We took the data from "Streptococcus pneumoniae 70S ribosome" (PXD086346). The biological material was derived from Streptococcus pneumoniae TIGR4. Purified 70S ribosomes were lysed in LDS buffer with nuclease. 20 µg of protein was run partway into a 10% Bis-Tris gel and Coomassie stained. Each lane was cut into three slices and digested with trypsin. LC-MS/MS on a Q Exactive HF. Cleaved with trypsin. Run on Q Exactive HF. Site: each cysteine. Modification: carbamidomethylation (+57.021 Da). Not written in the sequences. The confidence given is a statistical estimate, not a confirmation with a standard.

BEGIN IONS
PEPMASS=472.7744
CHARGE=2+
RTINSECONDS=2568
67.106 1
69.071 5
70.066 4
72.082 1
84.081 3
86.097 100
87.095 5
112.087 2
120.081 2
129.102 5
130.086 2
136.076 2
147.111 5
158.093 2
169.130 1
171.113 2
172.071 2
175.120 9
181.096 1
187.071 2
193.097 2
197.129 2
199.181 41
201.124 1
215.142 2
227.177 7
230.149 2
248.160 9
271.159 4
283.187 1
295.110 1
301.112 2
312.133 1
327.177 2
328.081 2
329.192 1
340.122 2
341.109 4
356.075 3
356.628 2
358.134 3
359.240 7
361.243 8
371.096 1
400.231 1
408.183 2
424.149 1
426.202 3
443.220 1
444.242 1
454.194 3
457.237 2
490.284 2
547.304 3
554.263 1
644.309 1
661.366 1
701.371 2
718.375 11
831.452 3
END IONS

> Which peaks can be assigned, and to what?
y1 +K = 147.111, y2 +T = 248.160, y3 +L = 361.243, y4 +E = 490.284, y5 +G = 547.304, y7 +GN = 718.375, y8 +L = 831.452, b2 +IL = 227.177, y1-H2O = 129.102, y1-NH3 = 130.086, y2-H2O = 230.149, y6-NH3 = 644.309, a2 = 199.181, internal LG = 171.113, internal GN = 172.071, internal GE = 187.071, internal NGE = 301.112, internal GNGE = 358.134, Imm-K-NH3 = 84.081, Imm-L/I = 86.097

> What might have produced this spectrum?
ILGNGELTK, probability 99%

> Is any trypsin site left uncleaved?
The peptide contains none.